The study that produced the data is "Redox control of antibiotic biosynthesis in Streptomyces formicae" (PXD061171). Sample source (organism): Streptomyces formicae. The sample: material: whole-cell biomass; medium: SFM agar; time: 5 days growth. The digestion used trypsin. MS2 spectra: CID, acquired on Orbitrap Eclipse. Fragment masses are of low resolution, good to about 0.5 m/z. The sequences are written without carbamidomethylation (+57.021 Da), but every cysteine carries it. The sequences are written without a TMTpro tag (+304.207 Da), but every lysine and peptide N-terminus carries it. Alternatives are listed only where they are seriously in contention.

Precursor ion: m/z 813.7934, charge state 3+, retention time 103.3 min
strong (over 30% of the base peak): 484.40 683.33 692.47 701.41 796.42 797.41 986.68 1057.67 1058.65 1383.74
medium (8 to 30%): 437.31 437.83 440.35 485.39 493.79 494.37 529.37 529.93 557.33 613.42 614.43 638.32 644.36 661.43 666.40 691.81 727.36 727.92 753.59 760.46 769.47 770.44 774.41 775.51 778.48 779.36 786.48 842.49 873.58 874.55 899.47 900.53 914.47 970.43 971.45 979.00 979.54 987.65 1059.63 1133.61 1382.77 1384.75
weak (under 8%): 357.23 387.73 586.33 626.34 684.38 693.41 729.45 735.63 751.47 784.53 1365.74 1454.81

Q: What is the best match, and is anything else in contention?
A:
* GADLLVIAPLNSDGWEPVLR (high)

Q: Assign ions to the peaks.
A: 1057.67 [b8], 484.40 [y4], 986.68 [b7], 774.41 [b5], 873.58 [b6], 1382.77 [y12], 987.65 [b7 isotope], 691.81 [y12 2+ or b11 2+], 613.42 [y5], 485.39 [y4 isotope], 775.51 [b5 isotope], 874.55 [b6 isotope], 661.43 [b4], 614.43 [y5 isotope], 727.36 [y13 2+], 1365.74 [y12-NH3], 387.73 [b5 2+]

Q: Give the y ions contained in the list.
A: y4, y5, y12 and y13.